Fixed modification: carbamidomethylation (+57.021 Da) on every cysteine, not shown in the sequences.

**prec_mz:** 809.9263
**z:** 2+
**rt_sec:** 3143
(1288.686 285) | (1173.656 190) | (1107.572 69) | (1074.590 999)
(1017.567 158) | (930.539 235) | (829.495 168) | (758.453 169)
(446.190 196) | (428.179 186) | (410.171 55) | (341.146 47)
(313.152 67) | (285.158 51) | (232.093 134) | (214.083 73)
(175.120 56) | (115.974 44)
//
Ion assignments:
* 175.120 = y1 +R
* 758.453 = y8
* 829.495 = y9 +A
* 930.539 = y10 +T
* 1017.567 = y11 +S
* 1074.590 = y12 +G
* 1173.656 = y13 +V
* 1288.686 = y14 +D
* 232.093 = b3 +SGS
* 446.190 = b5 +VD
* 214.083 = b3-H2O
* 313.152 = b4-H2O
* 428.179 = b5-H2O
Putative IDs:
- SGSVDVGSTAGSAALLAR: 99%
Modifications: none
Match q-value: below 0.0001
Observed mass: 1617.838 Da
Order not shown by the fragments: S1-S3, G11-A17

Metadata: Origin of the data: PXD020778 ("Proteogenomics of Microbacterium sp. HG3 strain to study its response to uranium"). Species: Microbacterium sp. The sample: strain: HG3. Cleaved with trypsin. Spectrometer: Q Exactive HF.